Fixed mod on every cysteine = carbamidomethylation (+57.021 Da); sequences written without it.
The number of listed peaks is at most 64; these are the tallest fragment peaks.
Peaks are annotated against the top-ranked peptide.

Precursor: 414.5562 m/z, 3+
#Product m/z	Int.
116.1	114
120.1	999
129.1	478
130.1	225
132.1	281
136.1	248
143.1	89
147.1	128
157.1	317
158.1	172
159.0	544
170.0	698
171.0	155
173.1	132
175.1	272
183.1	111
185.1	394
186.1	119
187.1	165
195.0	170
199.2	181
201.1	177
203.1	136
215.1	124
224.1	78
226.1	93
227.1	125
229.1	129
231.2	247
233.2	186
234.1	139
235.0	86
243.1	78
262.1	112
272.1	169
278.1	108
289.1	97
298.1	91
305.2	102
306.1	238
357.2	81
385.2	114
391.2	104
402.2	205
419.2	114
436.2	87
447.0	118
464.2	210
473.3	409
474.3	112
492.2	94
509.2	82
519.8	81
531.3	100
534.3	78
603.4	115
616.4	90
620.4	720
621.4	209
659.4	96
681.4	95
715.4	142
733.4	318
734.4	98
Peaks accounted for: y(1) = 175.1; y(2) = 289.1; y(3) = 402.2; y(4) = 473.3; y(5) = 620.4; y(6) = 733.4; y(8)++ = 464.2; b(4) = 509.2; b(9)++ = 534.3; y(1)-H2O = 157.1; y(2)-NH3 = 272.1; b(2)-NH3 = 298.1; b(4)-NH3 = 492.2; b(6)++ or y(3)-NH3 = 385.2; immonium F = 120.1; immonium W = 159.0; y(4) M+1 = 474.3; y(5) M+1 = 621.4; y(6) M+1 = 734.4
Top candidate: WQGHIFALNR
Confidence: confident
Precursor mass error: +0.2 ppm
Bond coverage: 7 of 9
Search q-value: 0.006
Order not fixed by the main ion series: W1-Q2, G3-H4

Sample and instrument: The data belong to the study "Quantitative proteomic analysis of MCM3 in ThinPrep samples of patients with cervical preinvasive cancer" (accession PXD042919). Biological source: Homo sapiens. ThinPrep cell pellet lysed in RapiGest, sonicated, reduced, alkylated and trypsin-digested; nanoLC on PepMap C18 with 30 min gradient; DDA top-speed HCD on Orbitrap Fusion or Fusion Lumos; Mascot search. Sample details: material: cervical cytology cells (ThinPrep liquid-based sample); method: Orbitrap Fusion, DDA. Protein cleavage by trypsin. MS2 resolution: low (0.5 m/z tolerance).